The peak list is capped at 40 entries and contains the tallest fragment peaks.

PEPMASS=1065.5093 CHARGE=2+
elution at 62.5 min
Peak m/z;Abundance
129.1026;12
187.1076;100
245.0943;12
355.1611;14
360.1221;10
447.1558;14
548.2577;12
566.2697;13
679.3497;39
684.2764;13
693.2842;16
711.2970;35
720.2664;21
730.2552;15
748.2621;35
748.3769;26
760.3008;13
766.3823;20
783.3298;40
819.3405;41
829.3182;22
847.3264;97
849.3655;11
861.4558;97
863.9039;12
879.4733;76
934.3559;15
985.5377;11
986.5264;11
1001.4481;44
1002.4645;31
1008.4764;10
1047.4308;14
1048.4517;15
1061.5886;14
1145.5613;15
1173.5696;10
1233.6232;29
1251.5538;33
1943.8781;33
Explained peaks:
m/z 187.11: y_2
m/z 355.16: internal-PQE
m/z 548.26: b_5-H2O
m/z 566.27: b_5
m/z 679.35: b_6
m/z 711.30: internal-PYSFSE
m/z 748.38: b_7-H2O
m/z 766.38: b_7
m/z 861.46: b_8-H2O
m/z 879.47: b_8
m/z 1008.48: y_18++
m/z 1233.62: b_11
m/z 1251.55: y_11
m/z 1943.88: b_17
Candidate: NHNSLLSLPQEPYSFSEPA
Assignment confidence: 90%
Formula: C95H140N24O32
Precursor error: -1.2 ppm
Species: Homo sapiens
Precursor neutral mass: 2129.004 Da

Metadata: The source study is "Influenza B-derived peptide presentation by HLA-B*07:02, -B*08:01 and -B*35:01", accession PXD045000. The origin of the sample is Homo sapiens. The sample: strain: C1R.B*07:02; material: B-lymphoblastoid cells; genotype: transfected with HLA-B*07:02; treatment: uninfected; extract: HLA class I peptides immunopurified with W6/32 antibody; fraction: pool 6. These are peptides measured without any protease digest. MS instrument: Q Exactive.